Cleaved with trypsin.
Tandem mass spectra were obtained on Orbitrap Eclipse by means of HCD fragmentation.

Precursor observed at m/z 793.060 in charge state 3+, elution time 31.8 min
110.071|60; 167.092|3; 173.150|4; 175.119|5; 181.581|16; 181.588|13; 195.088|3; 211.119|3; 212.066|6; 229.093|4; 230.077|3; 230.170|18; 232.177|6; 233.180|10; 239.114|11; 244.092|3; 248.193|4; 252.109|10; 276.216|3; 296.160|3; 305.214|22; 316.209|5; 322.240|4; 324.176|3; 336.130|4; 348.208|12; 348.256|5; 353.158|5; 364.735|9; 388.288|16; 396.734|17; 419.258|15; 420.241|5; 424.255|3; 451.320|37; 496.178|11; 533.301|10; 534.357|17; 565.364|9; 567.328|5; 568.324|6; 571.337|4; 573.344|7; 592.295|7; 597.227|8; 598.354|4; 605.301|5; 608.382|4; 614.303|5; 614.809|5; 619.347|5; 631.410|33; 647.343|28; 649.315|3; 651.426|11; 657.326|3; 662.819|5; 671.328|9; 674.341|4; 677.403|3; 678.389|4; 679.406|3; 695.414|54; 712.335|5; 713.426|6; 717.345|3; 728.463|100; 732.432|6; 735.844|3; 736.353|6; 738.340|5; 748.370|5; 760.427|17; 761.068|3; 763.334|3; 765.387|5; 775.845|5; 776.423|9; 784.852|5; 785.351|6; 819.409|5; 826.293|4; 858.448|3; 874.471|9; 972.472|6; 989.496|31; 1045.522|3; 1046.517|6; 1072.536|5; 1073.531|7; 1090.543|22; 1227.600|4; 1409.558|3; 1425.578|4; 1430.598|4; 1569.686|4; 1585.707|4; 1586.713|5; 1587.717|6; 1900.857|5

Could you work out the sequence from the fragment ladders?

The precursor sits at m/z 793.060 with charge 3+, so the neutral mass is 2376.158 Da.

The y ions, taken from the C-terminus, build up from water plus a proton (19.018):
y1 451.320: +432.302 = K(+304.21)
y2 598.354: +147.034 = M(+15.99)
y3 695.414: +97.060 = P
Between the last y ion and the whole peptide (MH+): 1681.75 = a gap (residues unknown)

b series, N-terminal residue first, counted from a proton (1.007):
b1 419.258: +418.251 = N with the terminal +304.21
b2 533.301: +114.043 = N
b3 647.343: +114.042 = N
b4 760.427: +113.084 = L/I
b5 874.471: +114.044 = N
b6 989.496: +115.025 = D
b7 1090.543: +101.047 = T
b8 1227.600: +137.057 = H
b(n) 1585.707: +358.107 = a gap (residues unknown)

b 1585.707 plus y 695.414 differs from the neutral mass plus two protons by 97.05 = P

What the steps support is (+304.21)-NNNLNDTH<gap 358.107>PPM(+15.99)K(+304.21); they leave the rest open. Any L could be I.

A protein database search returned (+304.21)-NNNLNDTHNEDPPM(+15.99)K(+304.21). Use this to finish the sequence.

358.107: NED, 358.112 by calculation
Peptide mass: 2376.163 Da (calculated).

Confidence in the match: 99%
Interpreted peaks: 110.071 [imm. H]; 211.119 [internal TH-CO]; 229.093 [internal NN]; 230.077 [internal ND]; 239.114 [internal TH]; 244.092 [internal NE]; 252.109 [internal HN]; 305.214 [whole tag]; 316.209 [y3-CH4SO++]; 348.208 [y3++]; 353.158 [internal THN]; 364.735 [y4-CH4SO++]; 396.734 [y4++]; 419.258 [b1]; 451.320 [y1]; 496.178 [internal HNED]; 533.301 [b2]; 534.357 [y2-CH4SO]; 598.354 [y2]; 605.301 [b8-H2O++]; 614.303 [b8++]; 614.809 [b8++ 13C]; 619.347 [a3]; 631.410 [y3-CH4SO]; 647.343 [b3]; 662.819 [b9-NH3++]; 671.328 [b9++]; 695.414 [y3]; 728.463 [y4-CH4SO]; 732.432 [a4]; 735.844 [b10++]; 760.427 [b4]; 784.852 [b11-NH3++]; 785.351 [b11-NH3++ 13C]; 874.471 [b5]; 972.472 [b6-NH3]; 989.496 [b6]; 1072.536 [b7-H2O]; 1073.531 [b7-H2O 13C]; 1090.543 [b7]; 1227.600 [b8]; 1585.707 [b11]; 1586.713 [b11 13C]; 1587.717 [b11 13C2]